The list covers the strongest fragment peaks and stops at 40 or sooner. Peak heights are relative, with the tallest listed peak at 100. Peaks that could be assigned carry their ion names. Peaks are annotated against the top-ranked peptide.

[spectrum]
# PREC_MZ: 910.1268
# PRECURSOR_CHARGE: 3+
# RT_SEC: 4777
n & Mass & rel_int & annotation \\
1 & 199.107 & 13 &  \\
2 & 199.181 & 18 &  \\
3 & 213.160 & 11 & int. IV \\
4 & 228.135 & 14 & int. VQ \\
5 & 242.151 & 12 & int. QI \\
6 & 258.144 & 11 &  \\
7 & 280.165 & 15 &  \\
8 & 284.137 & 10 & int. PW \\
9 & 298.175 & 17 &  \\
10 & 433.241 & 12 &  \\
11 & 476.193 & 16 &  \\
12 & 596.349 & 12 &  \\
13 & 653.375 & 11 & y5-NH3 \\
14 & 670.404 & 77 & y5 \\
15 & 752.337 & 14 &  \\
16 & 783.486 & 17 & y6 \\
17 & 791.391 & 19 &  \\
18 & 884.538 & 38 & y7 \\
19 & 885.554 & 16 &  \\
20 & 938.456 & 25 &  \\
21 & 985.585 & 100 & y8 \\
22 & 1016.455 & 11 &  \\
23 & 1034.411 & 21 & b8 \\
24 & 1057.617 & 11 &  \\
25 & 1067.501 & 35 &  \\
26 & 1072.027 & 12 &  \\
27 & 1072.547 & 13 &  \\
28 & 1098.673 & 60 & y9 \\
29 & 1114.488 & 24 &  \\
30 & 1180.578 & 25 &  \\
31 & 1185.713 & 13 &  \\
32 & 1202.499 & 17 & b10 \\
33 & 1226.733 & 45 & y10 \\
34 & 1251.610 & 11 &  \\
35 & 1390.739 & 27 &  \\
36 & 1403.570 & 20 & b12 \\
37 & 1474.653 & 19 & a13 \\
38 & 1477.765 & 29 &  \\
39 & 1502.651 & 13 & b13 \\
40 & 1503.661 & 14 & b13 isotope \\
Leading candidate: WN(-nh3)GYC(cam)VRDPASNVQITTIPWIVR
P(correct): 30%
Close rivals: something unlisted (70%)

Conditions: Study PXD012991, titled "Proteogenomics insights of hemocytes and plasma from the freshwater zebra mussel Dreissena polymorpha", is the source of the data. Sample origin: Dreissena polymorpha. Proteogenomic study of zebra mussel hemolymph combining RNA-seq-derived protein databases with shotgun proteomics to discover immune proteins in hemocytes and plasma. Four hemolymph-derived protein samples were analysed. Digested with trypsin. Mass spectrometer used: Q Exactive.